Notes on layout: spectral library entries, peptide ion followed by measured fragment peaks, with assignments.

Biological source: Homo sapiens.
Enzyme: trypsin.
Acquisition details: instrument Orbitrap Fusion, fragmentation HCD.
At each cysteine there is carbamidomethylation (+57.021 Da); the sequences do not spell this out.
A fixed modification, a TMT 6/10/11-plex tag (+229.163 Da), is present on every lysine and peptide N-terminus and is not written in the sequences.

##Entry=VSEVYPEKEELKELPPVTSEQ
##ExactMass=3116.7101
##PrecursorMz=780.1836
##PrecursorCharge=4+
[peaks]
m/z 102.0550 | i 4 | label immonium E
m/z 136.0757 | i 7 | label immonium Y
m/z 147.0764 | i 40 | label y1
m/z 171.0764 | i 3 | label internal TS-H2O
m/z 173.4589 | i 5
m/z 189.0871 | i 4 | label internal TS
m/z 217.0819 | i 3 | label internal SE
m/z 230.1702 | i 8 | label tag ion
m/z 240.0980 | i 3
m/z 241.0819 | i 7
m/z 258.1084 | i 14 | label y2-H2O
m/z 266.1865 | i 3
m/z 276.1191 | i 4 | label y2
m/z 294.1811 | i 8 | label internal PPV
m/z 300.1188 | i 3
m/z 329.2386 | i 5 | label b1
m/z 345.1404 | i 2 | label y3-H2O
m/z 363.1511 | i 3 | label y3
m/z 377.2183 | i 6
m/z 395.2289 | i 5 | label internal PPVT
m/z 464.1993 | i 3 | label y4
m/z 464.2509 | i 4
m/z 482.2592 | i 2 | label internal PPVTS
m/z 545.3138 | i 6 | label b3
m/z 583.3088 | i 3
m/z 593.2931 | i 4
m/z 611.3040 | i 5 | label internal PPVTSE
m/z 644.3827 | i 14 | label b4
m/z 707.0816 | i 6 | label b12(3+)
m/z 721.4196 | i 7
m/z 740.7645 | i 8
m/z 749.7626 | i 8
m/z 750.0952 | i 57 | label b13(3+)
m/z 757.3734 | i 20 | label y7
m/z 760.4264 | i 4 | label b9(2+)
m/z 773.1271 | i 2
m/z 777.9627 | i 5
m/z 778.4597 | i 22
m/z 781.7875 | i 4
m/z 787.4575 | i 11
m/z 787.7899 | i 100 | label b14(3+)
m/z 805.4766 | i 5
m/z 807.4448 | i 9 | label b5
m/z 819.8050 | i 3
m/z 820.1409 | i 21 | label b15(3+)
m/z 824.9472 | i 4 | label b10(2+)
m/z 843.1602 | i 2
m/z 852.4926 | i 3 | label b16(3+)
m/z 876.1835 | i 9
m/z 885.1816 | i 4
m/z 885.5149 | i 23 | label b17(3+)
m/z 904.5287 | i 6
m/z 913.1937 | i 8
m/z 919.1966 | i 10 | label b18(3+)
m/z 936.2029 | i 2
m/z 942.2050 | i 10
m/z 948.2087 | i 5 | label b19(3+)
m/z 981.8914 | i 3
m/z 985.2188 | i 5
m/z 991.2223 | i 7 | label b20(3+)
m/z 1102.6188 | i 3
m/z 1124.6400 | i 10 | label b13(2+)
m/z 1167.1842 | i 3
m/z 1181.1812 | i 17 | label b14(2+)
Estimated confidence: confident

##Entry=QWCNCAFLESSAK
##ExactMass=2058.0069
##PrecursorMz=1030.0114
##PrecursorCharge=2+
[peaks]
m/z 114.4449 | i 5
m/z 114.5008 | i 6
m/z 173.4599 | i 34
m/z 175.1190 | i 14
m/z 176.1593 | i 4
m/z 204.0863 | i 4
m/z 230.1700 | i 46 | label tag ion
m/z 248.1808 | i 4
m/z 330.2343 | i 10 | label a1
m/z 358.2284 | i 33 | label b1
m/z 376.2758 | i 25 | label y1
m/z 445.2603 | i 5
m/z 447.3122 | i 10 | label y2
m/z 516.3129 | i 6 | label a2
m/z 534.3451 | i 8 | label y3
m/z 544.3076 | i 12 | label b2
m/z 545.3209 | i 4
m/z 573.3193 | i 7
m/z 621.3772 | i 26 | label y4
m/z 660.3514 | i 5
m/z 704.3366 | i 8 | label b3
m/z 706.9108 | i 4
m/z 714.9194 | i 22
m/z 750.4202 | i 13 | label y5
m/z 818.3786 | i 11 | label b4
m/z 862.4119 | i 48
m/z 863.5045 | i 14 | label y6
m/z 947.5698 | i 8
m/z 950.4149 | i 8 | label a5
m/z 978.4117 | i 13 | label b5
m/z 985.0121 | i 4
m/z 996.5095 | i 4
m/z 997.5099 | i 9
m/z 999.0194 | i 6
m/z 1007.5310 | i 100
m/z 1010.5749 | i 14 | label y7
m/z 1012.5012 | i 4
m/z 1021.0070 | i 12 | label parent-H2O(2+)
m/z 1021.5017 | i 32 | label parent-NH3(2+)
m/z 1024.1838 | i 4
m/z 1024.5126 | i 9
m/z 1049.4531 | i 14 | label b6
m/z 1074.4897 | i 47
m/z 1081.6125 | i 9 | label y8
m/z 1113.5693 | i 26
m/z 1114.0732 | i 41
m/z 1196.5183 | i 16 | label b7
m/z 1241.6335 | i 9 | label y9
m/z 1272.7267 | i 17
m/z 1309.6030 | i 13 | label b8
m/z 1323.1335 | i 5
m/z 1355.6840 | i 9 | label y10
m/z 1438.6552 | i 15 | label b9
m/z 1439.6370 | i 8
m/z 1466.2086 | i 6
m/z 1515.7123 | i 14 | label y11
m/z 1612.6967 | i 4 | label b11
m/z 1684.7585 | i 4 | label y12-NH3
m/z 1701.7914 | i 19 | label y12
m/z 1829.8423 | i 4
m/z 1883.8536 | i 5
m/z 1900.8906 | i 15
m/z 1901.8865 | i 32
m/z 1904.8981 | i 14
Estimated confidence: confident

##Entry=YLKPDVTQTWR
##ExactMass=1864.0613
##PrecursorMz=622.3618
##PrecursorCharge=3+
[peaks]
m/z 158.0924 | i 7 | label y1-NH3
m/z 159.0915 | i 13 | label immonium W
m/z 173.4539 | i 17
m/z 173.4634 | i 13
m/z 175.1189 | i 27 | label y1
m/z 213.0870 | i 3 | label internal PD
m/z 230.1703 | i 36 | label tag ion
m/z 260.1389 | i 3
m/z 329.2380 | i 3
m/z 333.6796 | i 3
m/z 344.1718 | i 6 | label y2-NH3
m/z 365.2382 | i 8 | label a1
m/z 393.2330 | i 15 | label b1
m/z 410.2972 | i 3
m/z 418.2936 | i 6
m/z 432.2915 | i 24 | label b3(2+)
m/z 445.2190 | i 4 | label y3-NH3
m/z 462.2467 | i 3 | label y3
m/z 506.3164 | i 8 | label b2
m/z 523.3435 | i 3
m/z 538.3314 | i 73 | label b5(2+)
m/z 587.8651 | i 9 | label b6(2+)
m/z 607.6874 | i 13
m/z 608.0215 | i 17
m/z 616.3628 | i 7 | label parent-H2O(3+)
m/z 624.3961 | i 3
m/z 629.3854 | i 5 | label b7-H2O(2+)
m/z 638.3904 | i 14 | label b7(2+)
m/z 680.3824 | i 9 | label y9(2+)
m/z 688.4211 | i 5
m/z 691.3522 | i 7 | label y5
m/z 702.4183 | i 21 | label b8(2+)
m/z 706.4484 | i 6
m/z 730.4323 | i 5
m/z 736.9254 | i 16 | label y10(2+)
m/z 739.4491 | i 4
m/z 743.9379 | i 12 | label b9-H2O(2+)
m/z 752.9426 | i 18 | label b9(2+)
m/z 790.4218 | i 52 | label y6
m/z 818.4602 | i 19
m/z 832.9655 | i 5
m/z 845.4685 | i 6
m/z 845.9678 | i 9
m/z 846.9726 | i 12
m/z 853.4648 | i 3
m/z 853.9764 | i 28
m/z 854.4760 | i 64
m/z 854.9772 | i 74
m/z 855.4793 | i 85
m/z 855.9802 | i 100
m/z 905.4454 | i 4 | label y7
m/z 917.4816 | i 4
m/z 918.5287 | i 6
m/z 920.5389 | i 5
m/z 921.5408 | i 6
m/z 1002.5013 | i 42 | label y8
m/z 1087.5819 | i 6
m/z 1478.7745 | i 3
m/z 1548.8217 | i 3
m/z 1550.8167 | i 6
m/z 1552.8312 | i 8
m/z 1554.8350 | i 6
m/z 1555.8148 | i 3
m/z 1556.8386 | i 7
Estimated confidence: confident